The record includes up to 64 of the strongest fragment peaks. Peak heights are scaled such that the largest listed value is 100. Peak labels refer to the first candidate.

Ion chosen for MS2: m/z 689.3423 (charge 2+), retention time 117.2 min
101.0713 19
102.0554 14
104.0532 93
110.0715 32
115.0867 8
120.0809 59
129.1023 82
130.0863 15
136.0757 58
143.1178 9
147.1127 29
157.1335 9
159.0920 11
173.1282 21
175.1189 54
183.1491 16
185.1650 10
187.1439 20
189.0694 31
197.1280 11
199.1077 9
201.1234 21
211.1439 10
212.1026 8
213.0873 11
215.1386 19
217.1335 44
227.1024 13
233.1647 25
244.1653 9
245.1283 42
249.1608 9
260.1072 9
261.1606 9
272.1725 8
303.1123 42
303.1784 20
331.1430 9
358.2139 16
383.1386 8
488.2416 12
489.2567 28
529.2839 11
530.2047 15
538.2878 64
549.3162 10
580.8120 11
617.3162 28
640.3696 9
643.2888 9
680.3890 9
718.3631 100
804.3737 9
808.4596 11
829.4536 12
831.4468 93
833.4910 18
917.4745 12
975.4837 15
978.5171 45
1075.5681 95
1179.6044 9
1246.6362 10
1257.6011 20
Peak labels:
| m/z | ion |
|---|---|
| 101.0713 | imm. Q |
| 104.0532 | imm. M |
| 120.0809 | imm. F |
| 159.0920 | imm. W |
| 175.1189 | y1 |
| 187.1439 | int. LT-CO |
| 189.0694 | b2 |
| 197.1280 | int. LT-H2O |
| 212.1026 | int. NP |
| 215.1386 | int. LT |
| 217.1335 | int. PF-CO |
| 233.1647 | int. FL-CO |
| 245.1283 | int. PF |
| 261.1606 | int. FL |
| 303.1123 | b3 |
| 303.1784 | y2 |
| 358.2139 | int. PFL |
| 383.1386 | b4-NH3 |
| 489.2567 | y3 |
| 529.2839 | y8-H2O(2+) |
| 530.2047 | b5-NH3 |
| 538.2878 | y8(2+) |
| 617.3162 | y4 |
| 643.2888 | b6-NH3 |
| 718.3631 | y5 |
| 831.4468 | y6 |
| 978.5171 | y7 |
| 1075.5681 | y8 |
| 1246.6362 | y10 |
Possible sequences:
1) MGNPFLTQWQR [very strong]
Mods: none; Error: +3.0 ppm; Intensity explained: 64%; Bonds covered: 10 of 10; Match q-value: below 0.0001; Neutral mass: 1376.670 Da; Order not fixed by the main ion series: none

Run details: Organisms in this study: Homo sapiens and Mus musculus. The peptides result from digestion with trypsin. Spectra from Q Exactive.